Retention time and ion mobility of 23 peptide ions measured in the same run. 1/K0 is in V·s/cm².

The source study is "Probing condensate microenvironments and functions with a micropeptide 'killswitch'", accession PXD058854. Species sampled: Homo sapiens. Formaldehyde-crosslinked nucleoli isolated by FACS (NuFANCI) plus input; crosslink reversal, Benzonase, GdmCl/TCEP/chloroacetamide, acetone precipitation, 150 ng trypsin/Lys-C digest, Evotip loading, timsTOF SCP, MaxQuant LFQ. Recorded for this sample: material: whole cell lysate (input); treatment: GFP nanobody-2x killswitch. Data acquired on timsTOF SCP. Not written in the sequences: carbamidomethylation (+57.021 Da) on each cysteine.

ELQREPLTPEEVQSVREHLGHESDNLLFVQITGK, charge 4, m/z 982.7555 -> 1/K0 1.080, RT 47.1 min
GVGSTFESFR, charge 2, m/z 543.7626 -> 1/K0 0.858, RT 30.2 min
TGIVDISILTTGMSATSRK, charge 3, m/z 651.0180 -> 1/K0 0.946, RT 48.4 min
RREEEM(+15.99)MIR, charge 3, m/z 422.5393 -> 1/K0 0.765, RT 11.7 min
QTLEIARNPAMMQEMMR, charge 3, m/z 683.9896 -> 1/K0 0.861, RT 40.1 min
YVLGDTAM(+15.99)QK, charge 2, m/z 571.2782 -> 1/K0 0.901, RT 22.7 min
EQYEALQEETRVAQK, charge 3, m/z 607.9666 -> 1/K0 0.891, RT 23.3 min
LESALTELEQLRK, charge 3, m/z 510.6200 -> 1/K0 0.764, RT 40.3 min
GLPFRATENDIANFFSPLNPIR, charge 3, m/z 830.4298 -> 1/K0 0.942, RT 59.3 min
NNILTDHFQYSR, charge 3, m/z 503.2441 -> 1/K0 0.827, RT 31.5 min
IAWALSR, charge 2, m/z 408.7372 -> 1/K0 0.749, RT 32.1 min
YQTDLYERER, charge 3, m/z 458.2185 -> 1/K0 0.783, RT 17.4 min
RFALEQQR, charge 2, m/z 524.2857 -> 1/K0 0.856, RT 17.1 min
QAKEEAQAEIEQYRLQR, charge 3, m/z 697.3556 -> 1/K0 0.974, RT 24.8 min
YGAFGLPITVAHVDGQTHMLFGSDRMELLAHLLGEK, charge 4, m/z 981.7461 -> 1/K0 1.176, RT 60.7 min
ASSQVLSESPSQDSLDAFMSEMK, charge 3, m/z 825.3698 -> 1/K0 1.020, RT 49.7 min
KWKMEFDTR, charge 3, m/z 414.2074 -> 1/K0 0.757, RT 24.6 min
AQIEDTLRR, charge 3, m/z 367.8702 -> 1/K0 0.688, RT 17.6 min
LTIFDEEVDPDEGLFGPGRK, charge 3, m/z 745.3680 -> 1/K0 0.965, RT 49.1 min
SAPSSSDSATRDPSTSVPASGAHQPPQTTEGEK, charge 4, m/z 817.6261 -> 1/K0 1.013, RT 16.5 min
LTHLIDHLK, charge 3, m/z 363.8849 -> 1/K0 0.713, RT 22.0 min
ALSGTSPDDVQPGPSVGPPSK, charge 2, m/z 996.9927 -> 1/K0 1.159, RT 26.2 min
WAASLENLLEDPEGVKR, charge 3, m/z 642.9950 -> 1/K0 0.878, RT 47.3 min